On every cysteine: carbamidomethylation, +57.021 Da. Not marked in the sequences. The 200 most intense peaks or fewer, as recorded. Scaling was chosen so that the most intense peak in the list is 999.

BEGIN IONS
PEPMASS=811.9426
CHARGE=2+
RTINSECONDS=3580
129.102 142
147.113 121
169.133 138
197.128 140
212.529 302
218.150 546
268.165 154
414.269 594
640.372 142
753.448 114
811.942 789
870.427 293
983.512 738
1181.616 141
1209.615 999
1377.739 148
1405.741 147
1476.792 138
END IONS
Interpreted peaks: y1 (147.113) | y2 (218.150) | y4 (414.269) | y6 (640.372) | y7 (753.448) | b8 (870.427) | b9 (983.512) | b11 (1209.615) | b13 (1405.741) | b14 (1476.792) | y1-H2O (129.102) | a11 (1181.616) | a13 (1377.739) | prec 2+ (811.942) | internal-PV-CO (169.133) | internal-PV (197.128) | internal-PVA (268.165)
Peptide: VADALREDIPEPVAK, probability 0.90
Molecular formula: C71H119N19O24; Calculated mass: 1621.8675 Da; Precursor error: +1.9 ppm; Explained intensity: 95%; From protein: DNA polymerase I (polA, A0A4Y4B5C0); Residues whose order the peaks leave open: V1-D8, P10-E11, P12-V13

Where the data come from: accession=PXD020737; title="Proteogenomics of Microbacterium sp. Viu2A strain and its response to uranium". Taxon: Microbacterium sp. Sample details: strain: Viu2A. Digestion of the proteins employed trypsin. The experiment used Q Exactive HF as its mass spectrometer.